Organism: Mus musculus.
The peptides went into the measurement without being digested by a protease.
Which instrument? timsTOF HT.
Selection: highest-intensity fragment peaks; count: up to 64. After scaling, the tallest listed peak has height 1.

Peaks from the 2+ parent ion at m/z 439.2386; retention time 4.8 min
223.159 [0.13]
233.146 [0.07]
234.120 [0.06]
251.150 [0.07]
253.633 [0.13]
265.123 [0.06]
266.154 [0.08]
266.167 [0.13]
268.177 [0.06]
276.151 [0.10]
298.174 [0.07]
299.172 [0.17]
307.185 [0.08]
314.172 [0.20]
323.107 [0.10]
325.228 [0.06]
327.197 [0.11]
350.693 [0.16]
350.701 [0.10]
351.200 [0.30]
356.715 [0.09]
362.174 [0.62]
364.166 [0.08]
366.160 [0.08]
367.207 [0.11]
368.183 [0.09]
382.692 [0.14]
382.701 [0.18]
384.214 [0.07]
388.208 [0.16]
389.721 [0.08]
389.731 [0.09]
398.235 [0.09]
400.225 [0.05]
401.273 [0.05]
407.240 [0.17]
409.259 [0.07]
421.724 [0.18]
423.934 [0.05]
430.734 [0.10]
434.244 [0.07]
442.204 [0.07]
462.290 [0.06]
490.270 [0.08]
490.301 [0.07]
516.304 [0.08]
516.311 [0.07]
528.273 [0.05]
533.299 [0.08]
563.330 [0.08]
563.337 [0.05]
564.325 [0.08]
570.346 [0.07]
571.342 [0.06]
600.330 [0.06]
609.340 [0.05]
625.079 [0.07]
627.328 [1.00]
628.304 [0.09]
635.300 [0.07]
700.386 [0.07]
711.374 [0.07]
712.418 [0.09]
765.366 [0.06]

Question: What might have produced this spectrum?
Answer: LHHKPVM(ox) - fairly high

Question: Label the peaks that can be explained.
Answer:
| m/z | ion |
|---|---|
| 223.159 | a2 |
| 251.150 | b2 |
| 265.123 | y2 |
| 298.174 | b5-H2O 2+ |
| 307.185 | b5 2+ |
| 314.172 | y5 2+ |
| 350.701 | y6-CH4SO 2+ |
| 356.715 | b6 2+ |
| 362.174 | y3 |
| 382.701 | y6 2+ |
| 388.208 | b3 |
| 407.240 | parent-CH4SO 2+ |
| 430.734 | parent-NH3 2+ |
| 490.270 | y4 |
| 516.304 | b4 |
| 563.330 | y5-CH4SO |
| 627.328 | y5 |
| 700.386 | y6-CH4SO |
| 712.418 | b6 |

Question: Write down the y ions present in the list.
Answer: y2, y3, y4, y5 and y6.

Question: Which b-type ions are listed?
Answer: b2, b3, b4, b5 and b6.

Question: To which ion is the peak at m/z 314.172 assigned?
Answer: That peak, m/z 314.172, is y5 2+: the last 5 residues (HKPVM), charge 2+.

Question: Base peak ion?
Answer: You are looking at y5 at m/z 627.328, which corresponds to the last 5 residues (HKPVM), charge 1+.